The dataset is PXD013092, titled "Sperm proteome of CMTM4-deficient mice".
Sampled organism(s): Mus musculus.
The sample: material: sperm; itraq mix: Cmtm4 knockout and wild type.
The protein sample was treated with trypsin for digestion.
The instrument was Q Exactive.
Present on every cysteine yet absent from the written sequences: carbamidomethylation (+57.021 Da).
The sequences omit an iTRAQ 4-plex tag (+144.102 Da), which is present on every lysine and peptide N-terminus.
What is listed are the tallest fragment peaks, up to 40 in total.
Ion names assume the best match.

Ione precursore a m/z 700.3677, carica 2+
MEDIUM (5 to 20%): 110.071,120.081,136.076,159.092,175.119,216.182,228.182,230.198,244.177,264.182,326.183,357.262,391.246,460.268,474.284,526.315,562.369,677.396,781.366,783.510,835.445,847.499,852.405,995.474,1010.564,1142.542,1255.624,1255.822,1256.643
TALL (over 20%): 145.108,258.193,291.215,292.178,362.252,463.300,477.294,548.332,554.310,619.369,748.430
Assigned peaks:
mz,ion
120.081,Imm-F
145.108,cleaved tag
159.092,Imm-W
230.198,a1
258.193,b1
291.215,y1
460.268,y2-NH3
477.294,y2
548.332,y3
619.369,y4
781.366,b5
835.445,y6
852.405,b6
995.474,y7
1142.542,y8
Best hit: IFCSEAAWK - 99%
Chemical formula: C59[13C]6H98N14[15N]2O16S | Mass error: -0.1 ppm | Order not fixed by the main ion series: S4-E5